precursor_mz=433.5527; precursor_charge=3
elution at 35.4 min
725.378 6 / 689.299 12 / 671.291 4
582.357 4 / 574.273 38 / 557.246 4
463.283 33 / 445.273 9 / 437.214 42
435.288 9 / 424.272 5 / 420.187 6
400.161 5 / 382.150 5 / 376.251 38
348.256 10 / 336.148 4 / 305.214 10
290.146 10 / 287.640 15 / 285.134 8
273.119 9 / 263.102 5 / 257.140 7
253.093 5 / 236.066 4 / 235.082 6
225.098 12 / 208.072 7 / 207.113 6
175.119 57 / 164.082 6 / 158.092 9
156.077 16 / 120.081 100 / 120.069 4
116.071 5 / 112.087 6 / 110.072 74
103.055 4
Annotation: y1 at 175.119, y2 at 290.146, y3 at 437.214, y4 at 574.273, y4(2+) at 287.640, y5 at 689.299, b1 at 376.251, b2 at 463.283, b4 at 725.378, y1-NH3 at 158.092, y2-NH3 at 273.119, y3-NH3 at 420.187, y4-NH3 at 557.246, y5-H2O at 671.291, y5-H2O(2+) at 336.148, b2-H2O at 445.273, a1 at 348.256, a2 at 435.288, a3 at 582.357, internal N(+0.98)H-CO at 225.098, internal N(+0.98)H at 253.093, internal HF-CO at 257.140, internal FN(+0.98) at 263.102, internal HF at 285.134, internal FN(+0.98)H at 400.161, imm H at 110.072, imm R-NH3 at 112.087, imm F at 120.081, tag ion at 305.214
Sequence: (+304.21)-ASFN(+0.98)HFDR, 99%
Explained intensity: 89% | Bond coverage: 7 of 7 | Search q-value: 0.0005 | Neutral mass: 1297.636 Da | Stretches of unproven order: none

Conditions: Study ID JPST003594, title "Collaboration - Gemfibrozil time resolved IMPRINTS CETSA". The analysed material came from Homo sapiens. Experimental condition: strain: PC3; fraction: 5. The digestion used trypsin. Instrument = Q Exactive; fragmentation = HCD.